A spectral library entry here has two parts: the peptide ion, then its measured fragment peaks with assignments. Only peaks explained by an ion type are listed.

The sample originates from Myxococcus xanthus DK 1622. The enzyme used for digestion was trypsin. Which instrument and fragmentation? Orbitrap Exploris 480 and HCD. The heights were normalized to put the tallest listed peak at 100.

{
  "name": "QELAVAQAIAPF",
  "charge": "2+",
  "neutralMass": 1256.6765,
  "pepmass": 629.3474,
  "mass": [258.1115,263.1390,334.1774,371.1982,442.2331,524.2715,541.3021,612.3254,740.3883,794.4119,811.4345],
  "rel_int": [5.0,100.0,13.8,5.1,4.6,5.5,4.4,5.5,4.5,10.2,15.0],
  "assignment": ["b2","y2","y3","b3","b4","b5-NH3","b5","b6","b7","b8-NH3","b8"]
}
P(correct): 99%

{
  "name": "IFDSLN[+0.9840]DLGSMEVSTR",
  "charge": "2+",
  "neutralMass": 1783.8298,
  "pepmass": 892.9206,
  "mass": [261.1597,263.1024,276.1669,298.1398,316.1500,332.1230,344.1458,350.1346,363.1985,376.1862,435.2257,445.2075,462.2665,463.2175,548.3077,558.2915,576.3025,591.3110,661.8168,722.3500,788.3539,806.3618,809.3815,866.4039,979.4874,1094.5161,1191.5350,1209.5422,1322.6259,1409.6580,1506.6836,1524.6870],
  "rel_int": [18.1,4.6,2.9,8.2,4.8,6.5,3.5,10.0,17.8,15.7,5.8,17.4,9.6,17.6,9.1,3.7,3.6,7.8,4.3,6.4,3.4,4.9,11.1,38.5,35.4,17.6,5.3,100.0,17.8,15.9,2.8,23.6],
  "assignment": ["b2","internal FD","y2","internal DSL-H2O","internal DSL","internal FDS-H2O","internal LN[+0.9840]D","internal FDS","y3","b3","a4","b4-H2O","y4","b4","a5","b5-H2O","b5","y5","y12²⁺","y6","b7-H2O","b7","y7","y8","y9","y10","y11-H2O","y11","y12","y13","y14-H2O","y14"]
}
P(correct): 99%

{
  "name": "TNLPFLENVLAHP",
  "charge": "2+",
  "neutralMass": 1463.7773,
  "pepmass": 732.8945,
  "mass": [253.1301,329.1820,437.2500,487.2523,511.2798,568.8084,625.3531,650.3721,779.4119,892.4899,1021.5408,1039.5498,1136.6093,1249.7031],
  "rel_int": [9.6,30.9,11.9,9.1,17.1,75.6,16.0,21.2,17.7,26.3,52.1,22.7,100.0,11.4],
  "assignment": ["y2","b3","y4","internal PFLE","y9-H2O²⁺","y10²⁺","y11²⁺","y6","y7","y8","y9-H2O","y9","y10","y11"]
}
P(correct): 99%

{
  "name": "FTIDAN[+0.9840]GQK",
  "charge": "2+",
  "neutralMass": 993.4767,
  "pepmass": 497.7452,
  "mass": [258.1423,275.1716,301.1162,332.1933,344.1981,373.6862,429.2103,447.2200,518.2570,615.2689,633.2846,720.3275,728.3580,746.3687,829.4027,847.4164],
  "rel_int": [5.2,4.6,3.5,35.7,7.6,4.7,4.1,30.0,49.0,5.8,83.2,20.0,8.7,100.0,5.1,40.5],
  "assignment": ["y2-NH3","y2","internal N[+0.9840]GQ","y3","b3-H2O","y7²⁺","y4-H2O","y4","y5","y6-H2O","y6","b7","y7-H2O","y7","y8-H2O","y8"]
}
P(correct): 99%